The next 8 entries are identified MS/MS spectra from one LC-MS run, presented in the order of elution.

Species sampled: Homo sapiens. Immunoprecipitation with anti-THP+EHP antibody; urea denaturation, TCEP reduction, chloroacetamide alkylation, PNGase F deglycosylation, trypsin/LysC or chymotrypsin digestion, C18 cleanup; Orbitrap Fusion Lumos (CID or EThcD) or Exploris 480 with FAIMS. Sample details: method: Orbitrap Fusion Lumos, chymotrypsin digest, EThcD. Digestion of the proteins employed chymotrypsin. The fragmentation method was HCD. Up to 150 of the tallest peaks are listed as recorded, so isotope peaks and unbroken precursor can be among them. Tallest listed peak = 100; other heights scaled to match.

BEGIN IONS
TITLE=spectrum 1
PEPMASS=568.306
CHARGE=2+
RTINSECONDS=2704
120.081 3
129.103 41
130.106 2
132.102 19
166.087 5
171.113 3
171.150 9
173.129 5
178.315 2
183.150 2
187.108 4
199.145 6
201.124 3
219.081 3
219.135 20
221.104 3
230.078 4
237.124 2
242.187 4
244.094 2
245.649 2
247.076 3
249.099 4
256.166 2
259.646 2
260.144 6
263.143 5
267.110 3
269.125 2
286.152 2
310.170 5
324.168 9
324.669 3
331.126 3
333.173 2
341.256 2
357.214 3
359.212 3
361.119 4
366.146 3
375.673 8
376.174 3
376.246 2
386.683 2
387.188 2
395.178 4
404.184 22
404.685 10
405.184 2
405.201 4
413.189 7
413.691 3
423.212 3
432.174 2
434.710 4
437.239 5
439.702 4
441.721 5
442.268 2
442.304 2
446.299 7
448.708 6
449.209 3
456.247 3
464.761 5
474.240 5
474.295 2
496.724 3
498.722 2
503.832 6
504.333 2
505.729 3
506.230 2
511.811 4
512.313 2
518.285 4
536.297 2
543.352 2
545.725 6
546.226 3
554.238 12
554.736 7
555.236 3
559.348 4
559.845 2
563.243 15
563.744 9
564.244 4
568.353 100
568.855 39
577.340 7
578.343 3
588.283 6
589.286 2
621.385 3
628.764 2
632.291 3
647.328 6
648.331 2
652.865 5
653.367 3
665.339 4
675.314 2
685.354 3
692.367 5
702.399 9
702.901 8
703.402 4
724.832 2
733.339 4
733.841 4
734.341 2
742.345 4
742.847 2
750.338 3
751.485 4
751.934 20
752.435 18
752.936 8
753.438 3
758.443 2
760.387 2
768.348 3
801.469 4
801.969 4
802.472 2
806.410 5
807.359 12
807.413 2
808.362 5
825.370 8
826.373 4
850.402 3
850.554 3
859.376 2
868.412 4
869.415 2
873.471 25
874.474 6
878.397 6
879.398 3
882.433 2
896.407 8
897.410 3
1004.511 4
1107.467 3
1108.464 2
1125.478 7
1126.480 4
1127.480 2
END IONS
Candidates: {"IKVTTSQDML": "90%"}
Backbone bonds with an ion: 7 of 9
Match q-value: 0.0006
Ions assigned:
132.102 y1 +L
263.143 y2 +M
242.187 b2 +IK
341.256 b3 +V
442.304 b4 +T
543.352 b5 +T
758.443 b7 +SQ
873.471 b8 +D
437.239 b8++
1004.511 b9 +M
874.474 b8 iso1

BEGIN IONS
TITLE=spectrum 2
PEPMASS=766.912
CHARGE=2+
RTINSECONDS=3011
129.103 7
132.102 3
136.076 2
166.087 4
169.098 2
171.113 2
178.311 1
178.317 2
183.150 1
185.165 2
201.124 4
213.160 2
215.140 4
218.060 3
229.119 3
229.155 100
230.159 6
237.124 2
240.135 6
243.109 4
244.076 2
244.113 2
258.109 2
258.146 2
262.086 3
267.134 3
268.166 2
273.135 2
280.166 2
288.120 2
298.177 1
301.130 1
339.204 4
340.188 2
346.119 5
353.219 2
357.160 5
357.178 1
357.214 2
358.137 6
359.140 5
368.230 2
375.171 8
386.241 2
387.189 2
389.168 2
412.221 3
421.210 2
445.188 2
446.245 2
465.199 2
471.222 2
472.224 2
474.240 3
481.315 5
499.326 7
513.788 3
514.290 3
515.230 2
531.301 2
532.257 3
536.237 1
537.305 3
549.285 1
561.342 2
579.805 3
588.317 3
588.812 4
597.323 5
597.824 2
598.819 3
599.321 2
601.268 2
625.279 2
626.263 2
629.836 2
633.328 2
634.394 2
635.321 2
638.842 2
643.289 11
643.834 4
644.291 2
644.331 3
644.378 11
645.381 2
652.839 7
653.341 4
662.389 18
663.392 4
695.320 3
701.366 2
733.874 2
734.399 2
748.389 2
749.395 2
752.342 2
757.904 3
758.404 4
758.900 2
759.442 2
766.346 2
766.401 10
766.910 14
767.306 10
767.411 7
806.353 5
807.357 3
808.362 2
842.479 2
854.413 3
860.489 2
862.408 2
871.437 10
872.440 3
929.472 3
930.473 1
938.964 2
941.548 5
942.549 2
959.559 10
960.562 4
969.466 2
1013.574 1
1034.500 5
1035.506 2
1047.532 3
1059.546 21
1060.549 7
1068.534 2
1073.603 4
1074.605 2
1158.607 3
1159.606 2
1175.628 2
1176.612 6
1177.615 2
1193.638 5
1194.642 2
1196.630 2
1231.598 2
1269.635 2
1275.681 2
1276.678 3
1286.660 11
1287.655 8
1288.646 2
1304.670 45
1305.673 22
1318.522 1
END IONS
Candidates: {"EKKIYPTVNCQPL": "99%"}
Backbone bonds with an ion: 11 of 12
Ions assigned:
132.102 y1 +L
229.155 y2 +P
357.214 y3 +Q
871.437 y8
1034.500 y9 +Y
1275.681 y11 +KI
258.146 b2 +EK
386.241 b3 +K
499.326 b4 +I
662.389 b5 +Y
759.442 b6 +P
860.489 b7 +T
959.559 b8 +V
1073.603 b9 +N
537.305 b9++
1176.612 b10 +C
588.812 b10++
1304.670 b11 +Q
652.839 b11++
701.366 b12++ +P
339.204 y3-H2O
340.188 y3-NH3
854.413 y8-NH3
629.836 y11-NH3++
240.135 b2-H2O
368.230 b3-H2O
481.315 b4-H2O
644.378 b5-H2O
842.479 b7-H2O
941.548 b8-H2O
1158.607 b10-H2O
579.805 b10-H2O++
1286.660 b11-H2O
643.834 b11-H2O++
634.394 a5
1276.678 a11
757.904 parent-H2O++
758.404 parent-NH3++
766.910 parent++
201.124 TV internal
218.060 NC internal
280.166 PTV-H2O internal
298.177 PTV internal
346.119 NCQ internal
412.221 PTVN internal
445.188 VNCQ internal
515.230 PTVNC internal
643.289 PTVNCQ internal
136.076 imm(Y)
230.159 y2 iso1
644.291 PTVNCQ internal iso1
644.331 b11-H2O++ iso1
645.381 b5-H2O iso1
653.341 b11++ iso1
663.392 b5 iso1
758.900 parent-NH3++ iso1
767.411 parent++ iso1
872.440 y8 iso1
942.549 b8-H2O iso1
960.562 b8 iso1
1035.506 y9 iso1
1074.605 b9 iso1
1159.606 b10-H2O iso1
1177.615 b10 iso1
1287.655 b11-H2O iso1
1305.673 b11 iso1

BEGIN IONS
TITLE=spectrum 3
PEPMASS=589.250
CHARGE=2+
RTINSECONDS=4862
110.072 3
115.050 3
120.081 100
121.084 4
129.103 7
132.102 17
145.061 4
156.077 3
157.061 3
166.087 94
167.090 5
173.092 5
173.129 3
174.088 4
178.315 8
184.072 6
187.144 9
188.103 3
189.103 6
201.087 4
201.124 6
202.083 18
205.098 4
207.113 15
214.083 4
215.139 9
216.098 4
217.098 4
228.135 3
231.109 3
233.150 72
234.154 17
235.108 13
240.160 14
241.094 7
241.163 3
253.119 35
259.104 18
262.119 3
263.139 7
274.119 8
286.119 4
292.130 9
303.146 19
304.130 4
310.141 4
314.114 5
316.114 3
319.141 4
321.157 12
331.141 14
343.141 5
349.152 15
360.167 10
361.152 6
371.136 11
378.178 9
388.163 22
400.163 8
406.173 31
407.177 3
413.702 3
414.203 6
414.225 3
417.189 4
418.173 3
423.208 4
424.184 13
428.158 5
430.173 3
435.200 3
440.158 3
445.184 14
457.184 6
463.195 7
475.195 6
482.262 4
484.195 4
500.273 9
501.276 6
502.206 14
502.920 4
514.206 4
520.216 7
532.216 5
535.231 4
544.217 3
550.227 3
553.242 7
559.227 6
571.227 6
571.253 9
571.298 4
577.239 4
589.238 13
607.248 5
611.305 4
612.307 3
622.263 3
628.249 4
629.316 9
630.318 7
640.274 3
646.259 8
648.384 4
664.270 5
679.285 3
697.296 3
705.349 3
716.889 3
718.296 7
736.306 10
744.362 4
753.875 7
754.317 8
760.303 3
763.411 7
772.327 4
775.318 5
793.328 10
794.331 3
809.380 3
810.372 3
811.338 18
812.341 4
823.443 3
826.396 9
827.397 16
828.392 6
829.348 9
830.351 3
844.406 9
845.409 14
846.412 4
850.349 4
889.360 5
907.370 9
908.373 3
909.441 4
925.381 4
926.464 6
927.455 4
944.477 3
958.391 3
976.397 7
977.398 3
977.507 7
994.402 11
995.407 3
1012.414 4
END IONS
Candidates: {"GGSFGGGSFGGGSF": "99%"}
Backbone bonds with an ion: 12 of 13
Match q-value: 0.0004
Ions assigned:
166.087 y1 +F
253.119 y2 +S
310.141 y3 +G
424.184 y5 +GG
571.253 y6 +F
772.327 y9 +GGS
829.348 y10 +G
115.050 b2 +GG
202.083 b3 +S
349.152 b4 +F
406.173 b5 +G
463.195 b6 +G
520.216 b7 +G
607.248 b8 +S
754.317 b9 +F
811.338 b10 +G
925.381 b12 +GG
1012.414 b13 +S
235.108 y2-H2O
292.130 y3-H2O
553.242 y6-H2O
640.274 y7-H2O
697.296 y8-H2O
184.072 b3-H2O
331.141 b4-H2O
388.163 b5-H2O
445.184 b6-H2O
502.206 b7-H2O
736.306 b9-H2O
793.328 b10-H2O
850.349 b11-H2O
907.370 b12-H2O
994.402 b13-H2O
174.088 a3
321.157 a4
378.178 a5
435.200 a6
145.061 GS internal
205.098 FG internal
259.104 GGGS internal
262.119 FGG internal
319.141 FGGG internal
120.081 imm(F)
121.084 imm(F) iso1
167.090 y1 iso1
407.177 b5 iso1
794.331 b10-H2O iso1
812.341 b10 iso1
830.351 y10 iso1
908.373 b12-H2O iso1
995.407 b13-H2O iso1

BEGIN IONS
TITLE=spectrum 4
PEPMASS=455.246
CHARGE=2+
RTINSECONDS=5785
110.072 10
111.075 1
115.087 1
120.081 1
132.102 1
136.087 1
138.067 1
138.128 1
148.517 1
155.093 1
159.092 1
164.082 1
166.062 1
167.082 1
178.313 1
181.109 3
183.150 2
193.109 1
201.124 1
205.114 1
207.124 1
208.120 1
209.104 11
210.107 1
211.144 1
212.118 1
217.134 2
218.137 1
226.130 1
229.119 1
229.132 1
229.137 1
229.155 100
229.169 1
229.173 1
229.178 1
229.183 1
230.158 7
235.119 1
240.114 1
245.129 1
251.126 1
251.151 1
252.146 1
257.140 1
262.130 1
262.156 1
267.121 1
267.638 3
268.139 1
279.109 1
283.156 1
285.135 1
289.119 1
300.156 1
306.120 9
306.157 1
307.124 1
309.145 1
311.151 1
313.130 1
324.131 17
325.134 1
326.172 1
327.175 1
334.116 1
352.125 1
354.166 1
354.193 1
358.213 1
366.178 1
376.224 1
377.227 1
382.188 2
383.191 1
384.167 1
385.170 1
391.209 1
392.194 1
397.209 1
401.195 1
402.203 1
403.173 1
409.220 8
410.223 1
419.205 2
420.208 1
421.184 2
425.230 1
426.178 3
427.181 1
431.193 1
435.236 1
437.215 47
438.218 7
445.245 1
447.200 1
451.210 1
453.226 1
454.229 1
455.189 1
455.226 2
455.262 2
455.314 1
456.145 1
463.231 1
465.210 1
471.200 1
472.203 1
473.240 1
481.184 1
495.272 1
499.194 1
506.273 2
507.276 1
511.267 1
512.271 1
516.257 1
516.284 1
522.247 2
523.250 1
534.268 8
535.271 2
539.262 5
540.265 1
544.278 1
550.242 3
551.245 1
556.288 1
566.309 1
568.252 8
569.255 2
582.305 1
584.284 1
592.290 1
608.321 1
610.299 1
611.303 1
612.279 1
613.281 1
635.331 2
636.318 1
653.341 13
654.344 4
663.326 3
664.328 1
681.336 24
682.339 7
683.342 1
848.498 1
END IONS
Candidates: {"HADLPFPL": "99%"}
Backbone bonds with an ion: 6 of 7
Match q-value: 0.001
Ions assigned:
132.102 y1 +L
229.155 y2 +P
376.224 y3 +F
209.104 b2 +HA
324.131 b3 +D
437.215 b4 +L
534.268 b5 +P
267.638 b5++
681.336 b6 +F
211.144 y2-H2O
358.213 y3-H2O
306.120 b3-H2O
419.205 b4-H2O
516.257 b5-H2O
663.326 b6-H2O
181.109 a2
409.220 a4
506.273 a5
653.341 a6
201.124 DL-CO internal
217.134 PF-CO internal
229.119 DL internal
245.129 PF internal
300.156 ADL internal
326.172 DLP internal
397.209 ADLP internal
473.240 DLPF internal
110.072 imm(H)
120.081 imm(F)
111.075 imm(H) iso1
210.107 b2 iso1
218.137 PF-CO internal iso1
268.139 b5++ iso1
307.124 b3-H2O iso1
325.134 b3 iso1
327.175 DLP internal iso1
377.227 y3 iso1
410.223 a4 iso1
420.208 b4-H2O iso1
438.218 b4 iso1
507.276 a5 iso1
535.271 b5 iso1
654.344 a6 iso1
664.328 b6-H2O iso1
682.339 b6 iso1
683.342 b6 iso2

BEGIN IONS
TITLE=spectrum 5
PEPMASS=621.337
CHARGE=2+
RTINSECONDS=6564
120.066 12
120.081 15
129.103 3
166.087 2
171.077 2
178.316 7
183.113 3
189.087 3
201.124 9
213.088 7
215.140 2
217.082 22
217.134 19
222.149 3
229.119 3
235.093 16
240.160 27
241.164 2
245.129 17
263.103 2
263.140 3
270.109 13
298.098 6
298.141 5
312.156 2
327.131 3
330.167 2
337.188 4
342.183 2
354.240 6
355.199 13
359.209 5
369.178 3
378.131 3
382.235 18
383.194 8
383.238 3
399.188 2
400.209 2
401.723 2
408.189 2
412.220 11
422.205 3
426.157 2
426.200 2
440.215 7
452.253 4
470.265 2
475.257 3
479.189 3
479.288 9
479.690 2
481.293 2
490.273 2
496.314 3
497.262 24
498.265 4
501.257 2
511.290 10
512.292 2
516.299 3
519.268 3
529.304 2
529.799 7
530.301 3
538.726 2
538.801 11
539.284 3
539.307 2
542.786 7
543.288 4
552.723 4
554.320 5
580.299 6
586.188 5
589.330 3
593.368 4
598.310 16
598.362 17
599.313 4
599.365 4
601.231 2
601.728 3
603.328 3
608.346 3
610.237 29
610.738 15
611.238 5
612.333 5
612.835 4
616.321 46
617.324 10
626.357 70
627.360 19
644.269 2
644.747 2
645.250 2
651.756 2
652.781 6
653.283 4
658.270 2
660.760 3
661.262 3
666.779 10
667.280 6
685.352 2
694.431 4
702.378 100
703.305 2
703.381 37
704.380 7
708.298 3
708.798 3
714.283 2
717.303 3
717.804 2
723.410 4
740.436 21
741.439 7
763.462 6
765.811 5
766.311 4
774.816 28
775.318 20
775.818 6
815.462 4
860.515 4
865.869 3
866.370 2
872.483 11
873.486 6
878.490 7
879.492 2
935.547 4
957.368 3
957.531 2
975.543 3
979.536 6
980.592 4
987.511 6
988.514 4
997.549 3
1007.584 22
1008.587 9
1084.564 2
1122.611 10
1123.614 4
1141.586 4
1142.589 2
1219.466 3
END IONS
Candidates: {"VGPDGIPIMRW picked at isotope +1": "90%"}
Backbone bonds with an ion: 6 of 10
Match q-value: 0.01
Ions assigned:
702.378 y5
815.462 y6 +I
872.483 y7 +G
987.511 y8 +D
1084.564 y9 +P
542.786 y9++
1141.586 y10 +G
369.178 b4
426.200 b5 +G
539.284 b6 +I
685.352 y5-NH3
408.189 b5-H2O
129.103 a2
511.290 a6
512.292 a6 iso1
543.288 y9++ iso1
703.381 y5 iso1
704.380 y5 iso2
873.486 y7 iso1
988.514 y8 iso1
1142.589 y10 iso1

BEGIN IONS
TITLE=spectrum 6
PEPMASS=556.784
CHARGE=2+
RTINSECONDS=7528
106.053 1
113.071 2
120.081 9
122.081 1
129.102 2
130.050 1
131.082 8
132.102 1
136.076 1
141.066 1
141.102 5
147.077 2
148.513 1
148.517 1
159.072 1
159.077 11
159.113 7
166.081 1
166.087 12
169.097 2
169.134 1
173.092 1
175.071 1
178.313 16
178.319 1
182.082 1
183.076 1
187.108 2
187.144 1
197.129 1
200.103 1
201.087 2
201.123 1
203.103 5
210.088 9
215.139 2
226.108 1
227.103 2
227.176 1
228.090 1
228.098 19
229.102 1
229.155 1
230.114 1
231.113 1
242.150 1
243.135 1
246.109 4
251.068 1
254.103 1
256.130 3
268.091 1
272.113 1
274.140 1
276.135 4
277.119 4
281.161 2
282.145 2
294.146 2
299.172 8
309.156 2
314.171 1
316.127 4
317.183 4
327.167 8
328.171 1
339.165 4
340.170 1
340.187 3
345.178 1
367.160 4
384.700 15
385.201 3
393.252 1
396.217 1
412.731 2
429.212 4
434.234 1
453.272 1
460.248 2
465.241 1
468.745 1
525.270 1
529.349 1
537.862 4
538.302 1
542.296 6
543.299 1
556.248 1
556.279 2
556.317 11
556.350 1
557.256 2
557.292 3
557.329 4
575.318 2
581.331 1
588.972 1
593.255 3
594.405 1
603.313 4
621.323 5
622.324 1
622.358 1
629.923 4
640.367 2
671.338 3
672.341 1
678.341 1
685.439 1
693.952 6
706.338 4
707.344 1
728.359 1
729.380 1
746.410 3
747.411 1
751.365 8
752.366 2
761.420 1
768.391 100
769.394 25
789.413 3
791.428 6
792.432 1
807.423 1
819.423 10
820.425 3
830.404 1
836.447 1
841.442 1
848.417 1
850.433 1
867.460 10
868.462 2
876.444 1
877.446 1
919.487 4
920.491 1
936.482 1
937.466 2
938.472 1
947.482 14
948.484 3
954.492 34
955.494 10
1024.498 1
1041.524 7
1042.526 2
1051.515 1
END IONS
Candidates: {"ASSVPEILQF, carrying a sodium ion in place of a proton (+21.982 Da) at an undetermined site": "90%"}
Ions assigned:
166.087 y1 +F
294.146 y2 +Q
671.338 y5 +E[+21.9819]IL
768.391 y6 +P
867.460 y7 +V
954.492 y8 +S
1041.524 y9 +S
159.077 b2 +AS
246.109 b3 +S
345.178 b4 +V
593.255 b6 +PE[+21.9819]
706.338 b7 +I
819.423 b8 +L
947.482 b9 +Q
276.135 y2-H2O
277.119 y2-NH3
751.365 y6-NH3
850.433 y7-NH3
936.482 y8-H2O
937.466 y8-NH3
1024.498 y9-NH3
141.066 b2-H2O
228.098 b3-H2O
327.167 b4-H2O
131.082 a2
317.183 a4
678.341 a7
791.428 a8
919.487 a9
147.077 SS-CO internal
159.113 SV-CO internal
169.097 SV-H2O internal
169.134 VP-CO internal
175.071 SS internal
187.108 SV internal
197.129 VP internal
227.176 IL internal
242.150 LQ internal
256.130 SSV-H2O internal
274.140 SSV internal
603.313 PE[+21.9819]ILQ internal
120.081 imm(F)
229.102 b3-H2O iso1
328.171 b4-H2O iso1
672.341 y5 iso1
707.344 b7 iso1
752.366 y6-NH3 iso1
769.394 y6 iso1
792.432 a8 iso1
820.425 b8 iso1
868.462 y7 iso1
920.491 a9 iso1
938.472 y8-NH3 iso1
948.484 b9 iso1
955.494 y8 iso1
1042.526 y9 iso1

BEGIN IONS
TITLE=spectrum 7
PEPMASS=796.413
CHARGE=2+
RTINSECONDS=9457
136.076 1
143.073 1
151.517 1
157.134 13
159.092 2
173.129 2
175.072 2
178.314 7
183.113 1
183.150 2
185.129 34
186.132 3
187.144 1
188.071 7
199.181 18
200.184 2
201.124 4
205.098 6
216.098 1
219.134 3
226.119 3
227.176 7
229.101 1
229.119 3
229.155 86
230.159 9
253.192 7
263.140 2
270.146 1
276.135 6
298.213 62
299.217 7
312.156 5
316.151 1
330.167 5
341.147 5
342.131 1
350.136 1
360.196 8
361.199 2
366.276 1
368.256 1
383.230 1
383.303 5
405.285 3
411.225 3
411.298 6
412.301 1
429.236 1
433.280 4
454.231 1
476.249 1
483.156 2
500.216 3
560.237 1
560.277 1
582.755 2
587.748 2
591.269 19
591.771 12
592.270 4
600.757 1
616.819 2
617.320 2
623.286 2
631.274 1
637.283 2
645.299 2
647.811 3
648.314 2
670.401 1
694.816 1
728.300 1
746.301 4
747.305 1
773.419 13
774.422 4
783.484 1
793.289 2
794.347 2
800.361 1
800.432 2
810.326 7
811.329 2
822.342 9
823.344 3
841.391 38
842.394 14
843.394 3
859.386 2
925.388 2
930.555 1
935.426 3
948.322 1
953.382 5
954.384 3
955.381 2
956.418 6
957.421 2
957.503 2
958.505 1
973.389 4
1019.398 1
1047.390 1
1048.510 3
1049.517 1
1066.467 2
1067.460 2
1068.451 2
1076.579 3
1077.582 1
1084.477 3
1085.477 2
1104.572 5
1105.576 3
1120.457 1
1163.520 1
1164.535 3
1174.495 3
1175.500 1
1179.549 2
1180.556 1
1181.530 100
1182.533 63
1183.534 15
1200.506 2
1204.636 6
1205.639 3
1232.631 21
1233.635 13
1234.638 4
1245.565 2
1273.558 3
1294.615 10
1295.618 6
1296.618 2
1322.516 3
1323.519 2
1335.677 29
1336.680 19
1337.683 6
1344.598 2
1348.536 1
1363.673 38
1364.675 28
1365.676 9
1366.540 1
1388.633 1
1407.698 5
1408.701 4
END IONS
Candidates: {"AILLPQDPSFQMPL plus a sodium ion in place of a proton (+21.982 Da), site not determined": "90%"}
Ions assigned:
229.155 y2 +PL
360.196 y3 +M
956.418 y8
1084.477 y9 +Q
1181.530 y10 +P
1294.615 y11 +L
1407.698 y12 +L
185.129 b2 +AI
298.213 b3 +L
411.298 b4 +L
773.419 b7 +PQD[+21.9819]
957.503 b9 +PS
1104.572 b10 +F
1232.631 b11 +Q
1363.673 b12 +M
1066.467 y9-H2O
1163.520 y10-H2O
157.134 a2
383.303 a4
1076.579 a10
1204.636 a11
1335.677 a12
199.181 IL-CO internal
226.119 PQ internal
227.176 IL internal
229.101 MP internal
276.135 FQ internal
186.132 b2 iso1
200.184 IL-CO internal iso1
230.159 y2 iso1
299.217 b3 iso1
361.199 y3 iso1
412.301 b4 iso1
774.422 b7 iso1
957.421 y8 iso1
958.505 b9 iso1
1077.582 a10 iso1
1085.477 y9 iso1
1105.576 b10 iso1
1182.533 y10 iso1
1183.534 y10 iso2
1205.639 a11 iso1
1233.635 b11 iso1
1234.638 b11 iso2
1295.618 y11 iso1
1296.618 y11 iso2
1336.680 a12 iso1
1337.683 a12 iso2
1364.675 b12 iso1
1365.676 b12 iso2
1408.701 y12 iso1

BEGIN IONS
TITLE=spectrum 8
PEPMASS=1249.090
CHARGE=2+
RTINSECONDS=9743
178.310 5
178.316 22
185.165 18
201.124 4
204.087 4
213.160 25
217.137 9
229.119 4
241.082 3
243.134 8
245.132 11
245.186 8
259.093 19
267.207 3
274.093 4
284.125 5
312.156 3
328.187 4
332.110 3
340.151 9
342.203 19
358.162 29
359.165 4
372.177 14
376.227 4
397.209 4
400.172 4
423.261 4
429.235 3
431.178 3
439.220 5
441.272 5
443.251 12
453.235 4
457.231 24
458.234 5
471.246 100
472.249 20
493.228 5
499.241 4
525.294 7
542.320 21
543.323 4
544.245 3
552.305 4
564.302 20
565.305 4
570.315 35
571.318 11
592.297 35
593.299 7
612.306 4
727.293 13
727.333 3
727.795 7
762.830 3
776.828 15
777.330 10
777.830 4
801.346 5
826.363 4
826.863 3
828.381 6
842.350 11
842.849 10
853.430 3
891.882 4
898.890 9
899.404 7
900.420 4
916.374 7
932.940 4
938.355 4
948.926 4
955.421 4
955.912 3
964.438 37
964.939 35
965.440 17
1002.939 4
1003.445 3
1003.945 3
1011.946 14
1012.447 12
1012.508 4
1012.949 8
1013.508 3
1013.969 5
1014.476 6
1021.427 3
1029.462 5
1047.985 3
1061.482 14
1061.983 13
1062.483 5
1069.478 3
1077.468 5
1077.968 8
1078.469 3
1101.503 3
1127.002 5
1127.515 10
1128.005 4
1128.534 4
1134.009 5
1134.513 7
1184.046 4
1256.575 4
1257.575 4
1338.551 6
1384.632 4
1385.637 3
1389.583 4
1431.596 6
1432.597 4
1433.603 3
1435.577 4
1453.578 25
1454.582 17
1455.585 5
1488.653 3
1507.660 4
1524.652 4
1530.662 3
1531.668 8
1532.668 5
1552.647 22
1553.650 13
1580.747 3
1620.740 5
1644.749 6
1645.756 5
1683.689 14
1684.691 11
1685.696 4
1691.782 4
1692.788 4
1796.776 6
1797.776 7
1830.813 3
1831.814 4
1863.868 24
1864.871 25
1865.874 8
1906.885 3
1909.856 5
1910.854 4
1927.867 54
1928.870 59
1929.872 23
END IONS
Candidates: {"VIEEVPGELM[+15.9949]QEDLATDDVMLL with a sodium ion in place of a proton (+21.982 Da); the site is not settled": "90%"}
Ions assigned:
245.186 y2 +LL
376.227 y3 +M
612.306 y5 +D[+21.9819]V
727.333 y6 +D
828.381 y7 +T
1012.508 y9 +LA
1256.575 y11 +ED
1384.632 y12 +Q
1531.668 y13 +M[+15.9949]
1644.749 y14 +L
1830.813 y16 +GE
1927.867 y17 +P
213.160 b2 +VI
342.203 b3 +E
471.246 b4 +E
570.315 b5 +V
853.430 b8 +PGE
1863.868 y17-CH4SO
1909.856 y17-H2O
453.235 b4-H2O
552.305 b5-H2O
1580.747 b14-H2O
185.165 a2
443.251 a4
542.320 a5
284.125 PGE internal
340.151 EEV-H2O internal
358.162 EEV internal
372.177 IEE internal
397.209 PGEL internal
544.245 PGELM[+15.9949] internal
359.165 EEV internal iso1
472.249 b4 iso1
543.323 a5 iso1
571.318 b5 iso1
1013.508 y9 iso1
1257.575 y11 iso1
1385.637 y12 iso1
1532.668 y13 iso1
1645.756 y14 iso1
1831.814 y16 iso1
1864.871 y17-CH4SO iso1
1865.874 y17-CH4SO iso2
1910.854 y17-H2O iso1
1928.870 y17 iso1
1929.872 y17 iso2